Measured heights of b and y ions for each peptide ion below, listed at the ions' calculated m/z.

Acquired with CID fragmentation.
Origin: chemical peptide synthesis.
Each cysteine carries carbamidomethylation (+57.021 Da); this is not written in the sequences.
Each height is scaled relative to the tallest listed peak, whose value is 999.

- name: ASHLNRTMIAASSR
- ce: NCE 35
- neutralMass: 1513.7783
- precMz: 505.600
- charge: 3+
mass/charge,Rel. Int.,Annotation
1166.610,1,b(11)
1106.573,1,y(10)
1095.573,2,b(10)
1024.536,15,b(9)
992.531,1,y(9)
911.452,77,b(8)
836.429,36,y(8)
780.411,21,b(7)
735.382,53,y(7)
722.378,13,y(13) 2+
679.363,271,b(6)
678.862,271,y(12) 2+
670.841,21,b(13) 2+
627.325,60,b(12) 2+
610.332,999,y(11) 2+
604.341,338,y(6)
583.809,103,b(11) 2+
553.790,385,y(10) 2+
548.290,177,b(10) 2+
523.262,24,b(5)
512.771,200,b(9) 2+
496.769,241,y(9) 2+
491.257,685,y(5)
456.229,459,b(8) 2+
420.220,310,y(4)
418.718,63,y(8) 2+
409.219,101,b(4)
390.709,147,b(7) 2+
368.195,26,y(7) 2+
349.183,109,y(3)
340.185,47,b(6) 2+
302.674,36,y(6) 2+
296.135,128,b(3)
262.151,17,y(2)
262.135,17,b(5) 2+
246.132,12,y(5) 2+
210.614,2,y(4) 2+
205.113,5,b(4) 2+
175.119,20,y(1)
175.095,20,y(3) 2+
159.076,12,b(2)
$$$$

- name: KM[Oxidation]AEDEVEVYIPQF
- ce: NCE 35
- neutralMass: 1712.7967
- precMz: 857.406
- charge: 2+
mass/charge,Rel. Int.,Annotation
1585.709,2,y(13)
1548.725,1,b(13)
1438.674,4,y(12)
1420.667,6,b(12)
1367.637,2,y(11)
1323.614,999,b(11)
1238.594,2,y(10)
1210.530,150,b(10)
1123.567,5,y(9)
1047.466,171,b(9)
994.524,8,y(8)
948.398,42,b(8)
895.456,13,y(7)
819.355,41,b(7)
774.866,147,b(13) 2+
766.413,50,y(6)
720.287,13,b(6)
667.345,56,y(5)
662.310,18,b(11) 2+
605.768,8,b(10) 2+
591.244,9,b(5)
524.237,9,b(9) 2+
504.282,106,y(4)
476.217,2,b(4)
410.181,3,b(7) 2+
391.198,560,y(3)
347.175,1,b(3)
294.145,9,y(2)
276.138,23,b(2)
$$$$

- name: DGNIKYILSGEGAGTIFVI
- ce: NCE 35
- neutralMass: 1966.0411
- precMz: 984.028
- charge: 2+
mass/charge,Rel. Int.,Annotation
1835.954,2,b(18)
1736.885,9,b(17)
1680.957,1,y(16)
1589.817,120,b(16)
1567.873,17,y(15)
1476.733,53,b(15)
1439.778,41,y(14)
1375.685,20,b(14)
1318.664,153,b(13)
1276.715,37,y(13)
1247.627,42,b(12)
1190.605,202,b(11)
1163.631,184,y(12)
1061.563,50,b(10)
1050.547,257,y(11)
1004.541,116,b(9)
963.515,200,y(10)
926.514,85,y(18) 2+
918.481,999,b(18) 2+
917.509,410,b(8)
906.493,85,y(9)
898.004,70,y(17) 2+
868.946,356,b(17) 2+
804.425,286,b(7)
795.412,124,b(16) 2+
784.440,18,y(15) 2+
777.451,169,y(8)
720.429,45,y(7)
691.341,52,b(6)
688.346,21,b(14) 2+
649.392,53,y(6)
624.317,14,b(12) 2+
592.370,14,y(5)
528.278,34,b(5)
491.323,16,y(4)
400.183,53,b(4)
378.239,39,y(3)
287.099,5,b(3)
$$$$

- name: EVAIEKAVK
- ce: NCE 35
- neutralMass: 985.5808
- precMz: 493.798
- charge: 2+
mass/charge,Rel. Int.,Annotation
857.545,5,y(8)
840.483,204,b(8)
758.477,999,y(7)
741.414,58,b(7)
687.440,339,y(6)
670.377,20,b(6)
574.356,559,y(5)
542.282,57,b(5)
445.313,210,y(4)
429.276,313,y(8) 2+
420.745,3,b(8) 2+
413.239,41,b(4)
379.742,525,y(7) 2+
371.211,10,b(7) 2+
344.224,75,y(6) 2+
335.692,7,b(6) 2+
317.218,83,y(3)
300.155,96,b(3)
287.682,2,y(5) 2+
246.181,46,y(2)
229.118,146,b(2)
147.113,69,y(1)
$$$$

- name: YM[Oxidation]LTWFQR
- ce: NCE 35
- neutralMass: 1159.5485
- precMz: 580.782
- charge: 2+
mass/charge,Rel. Int.,Annotation
997.492,25,y(7)
986.444,58,b(7)
858.385,35,b(6)
850.457,999,y(6)
737.373,491,y(5)
711.317,70,b(5)
636.325,303,y(4)
525.238,140,b(4)
499.250,80,y(7) 2+
450.246,261,y(3)
424.190,189,b(3)
369.190,4,y(5) 2+
311.106,362,b(2)
303.178,83,y(2)
175.119,32,y(1)
$$$$

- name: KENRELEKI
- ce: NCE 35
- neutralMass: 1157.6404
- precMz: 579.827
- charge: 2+
mass/charge,Rel. Int.,Annotation
1030.553,38,y(8)
1027.553,15,b(8)
901.510,83,y(7)
899.458,334,b(7)
787.467,13,y(6)
770.416,111,b(6)
657.331,76,b(5)
631.366,12,y(5)
528.289,32,b(4)
515.780,56,y(8) 2+
514.280,999,b(8) 2+
502.324,59,y(4)
451.259,26,y(7) 2+
450.233,92,b(7) 2+
389.239,29,y(3)
372.188,10,b(3)
329.169,3,b(5) 2+
316.187,3,y(5) 2+
264.648,2,b(4) 2+
260.197,70,y(2)
258.145,11,b(2)
$$$$

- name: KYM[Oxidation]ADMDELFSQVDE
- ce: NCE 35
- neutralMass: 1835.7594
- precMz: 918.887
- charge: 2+
mass/charge,Rel. Int.,Annotation
1708.672,6,y(14)
1574.687,110,b(13)
1545.608,5,y(13)
1475.618,249,b(12)
1398.573,28,y(12)
1347.560,253,b(11)
1327.536,48,y(11)
1260.527,999,b(10)
1212.509,72,y(10)
1113.459,635,b(9)
1081.468,62,y(9)
1000.375,322,b(8)
966.441,58,y(8)
871.332,193,b(7)
845.360,724,b(14) 2+
837.399,321,y(7)
787.847,630,b(13) 2+
756.305,194,b(6)
738.313,252,b(12) 2+
724.315,333,y(6)
674.283,195,b(11) 2+
630.767,112,b(10) 2+
625.265,109,b(5)
577.246,323,y(5)
557.233,56,b(9) 2+
510.238,118,b(4)
490.214,86,y(4)
439.201,56,b(3)
436.170,29,b(7) 2+
362.156,87,y(3)
292.166,19,b(2)
263.087,22,y(2)
$$$$

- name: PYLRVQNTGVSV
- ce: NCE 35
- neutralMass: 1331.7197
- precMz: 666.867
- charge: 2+
mass/charge,Rel. Int.,Annotation
1235.674,8,y(11)
1215.648,3,b(11)
1128.616,409,b(10)
1072.611,93,y(10)
1029.548,215,b(9)
972.526,166,b(8)
959.527,54,y(9)
871.478,225,b(7)
803.426,45,y(8)
757.436,399,b(6)
704.357,40,y(7)
629.377,135,b(5)
618.341,26,y(11) 2+
608.328,999,b(11) 2+
576.299,120,y(6)
564.812,799,b(10) 2+
530.309,180,b(4)
515.277,410,b(9) 2+
486.767,74,b(8) 2+
480.267,16,y(9) 2+
462.256,96,y(5)
436.243,119,b(7) 2+
379.221,13,b(6) 2+
374.207,47,b(3)
361.208,26,y(4)
304.187,29,y(3)
261.123,77,b(2)
205.118,101,y(2)
$$$$

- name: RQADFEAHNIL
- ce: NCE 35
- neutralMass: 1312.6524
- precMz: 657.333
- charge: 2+
mass/charge,Rel. Int.,Annotation
1182.565,1,b(10)
1157.559,1,y(10)
1069.481,4,b(9)
1029.500,2,y(9)
958.463,3,y(8)
955.438,66,b(8)
843.436,36,y(7)
818.379,94,b(7)
747.342,82,b(6)
696.367,3,y(6)
618.299,16,b(5)
591.786,887,b(10) 2+
567.325,39,y(5)
535.244,999,b(9) 2+
515.254,2,y(9) 2+
496.288,29,y(4)
478.223,125,b(8) 2+
471.231,83,b(4)
422.222,1,y(7) 2+
409.693,2,b(7) 2+
374.175,3,b(6) 2+
359.229,4,y(3)
356.204,5,b(3)
285.167,3,b(2)
284.166,1,y(5) 2+
245.186,1,y(2)
$$$$

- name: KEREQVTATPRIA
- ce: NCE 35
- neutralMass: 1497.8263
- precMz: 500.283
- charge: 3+
mass/charge,Rel. Int.,Annotation
1085.595,2,y(10)
1043.548,5,b(9)
956.552,7,y(9)
942.500,16,b(8)
871.463,21,b(7)
828.494,71,y(8)
770.416,149,b(6)
729.425,866,y(7)
705.397,178,b(12) 2+
685.873,812,y(12) 2+
671.347,88,b(5)
648.855,67,b(11) 2+
628.378,999,y(6)
621.352,172,y(11) 2+
557.341,661,y(5)
543.301,95,y(10) 2+
543.289,95,b(4)
522.278,172,b(9) 2+
478.780,47,y(9) 2+
471.754,340,b(8) 2+
456.293,947,y(4)
436.235,488,b(7) 2+
414.751,99,y(8) 2+
414.246,99,b(3)
365.216,21,y(7) 2+
359.240,32,y(3)
279.174,60,y(5) 2+
272.148,36,b(4) 2+
258.145,21,b(2)
228.650,70,y(4) 2+
207.627,2,b(3) 2+
203.139,13,y(2)
180.124,1,y(3) 2+
$$$$

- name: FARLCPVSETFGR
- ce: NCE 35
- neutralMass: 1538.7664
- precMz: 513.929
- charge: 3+
mass/charge,Rel. Int.,Annotation
1060.524,7,b(9)
931.482,18,b(8)
892.452,26,y(8)
844.450,115,b(7)
795.400,21,y(7)
745.381,4,b(6)
696.331,999,y(6)
683.335,36,b(12) 2+
661.338,46,y(11) 2+
654.824,24,b(11) 2+
648.329,242,b(5)
609.299,206,y(5)
583.287,17,y(10) 2+
581.290,147,b(10) 2+
530.766,145,b(9) 2+
526.745,26,y(9) 2+
488.298,42,b(4)
480.257,255,y(4)
466.245,305,b(8) 2+
446.730,178,y(8) 2+
422.729,952,b(7) 2+
398.203,12,y(7) 2+
379.209,150,y(3)
375.214,11,b(3)
373.194,142,b(6) 2+
348.669,110,y(6) 2+
324.668,60,b(5) 2+
305.153,9,y(5) 2+
240.632,12,y(4) 2+
232.140,51,y(2)
219.113,22,b(2)
190.108,3,y(3) 2+
188.111,9,b(3) 2+
175.119,67,y(1)
$$$$

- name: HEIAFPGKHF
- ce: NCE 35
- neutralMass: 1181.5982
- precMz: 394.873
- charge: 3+
mass/charge,Rel. Int.,Annotation
880.468,16,b(8)
803.420,3,y(7)
752.373,2,b(7)
732.383,12,y(6)
695.351,1,b(6)
598.298,398,b(5)
585.314,618,y(5)
523.277,45,y(9) 2+
509.267,188,b(9) 2+
488.262,157,y(4)
458.756,54,y(8) 2+
451.230,814,b(4)
440.737,8,b(8) 2+
431.240,11,y(3)
402.214,52,y(7) 2+
380.193,65,b(3)
376.690,15,b(7) 2+
366.695,67,y(6) 2+
348.179,6,b(6) 2+
303.145,92,y(2)
299.653,11,b(5) 2+
293.161,999,y(5) 2+
267.109,69,b(2)
226.119,9,b(4) 2+
216.124,1,y(3) 2+
166.086,138,y(1)
152.076,1,y(2) 2+
134.058,1,b(2) 2+
$$$$

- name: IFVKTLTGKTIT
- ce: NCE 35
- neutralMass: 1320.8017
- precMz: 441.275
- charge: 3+
mass/charge,Rel. Int.,Annotation
1089.667,1,b(10)
1061.656,1,y(10)
988.619,3,b(9)
962.588,1,y(9)
834.493,27,y(8)
803.503,4,b(7)
733.445,7,y(7)
702.455,25,b(6)
620.361,90,y(6)
604.866,489,y(11) 2+
601.879,108,b(11) 2+
589.371,19,b(5)
545.337,37,b(10) 2+
531.332,999,y(10) 2+
519.314,87,y(5)
488.323,7,b(4)
481.798,89,y(9) 2+
462.292,13,y(4)
417.750,11,y(8) 2+
402.255,52,b(7) 2+
367.226,20,y(7) 2+
360.228,23,b(3)
351.731,22,b(6) 2+
334.197,18,y(3)
310.684,61,y(6) 2+
295.189,5,b(5) 2+
261.160,220,b(2)
260.160,9,y(5) 2+
233.150,291,y(2)
$$$$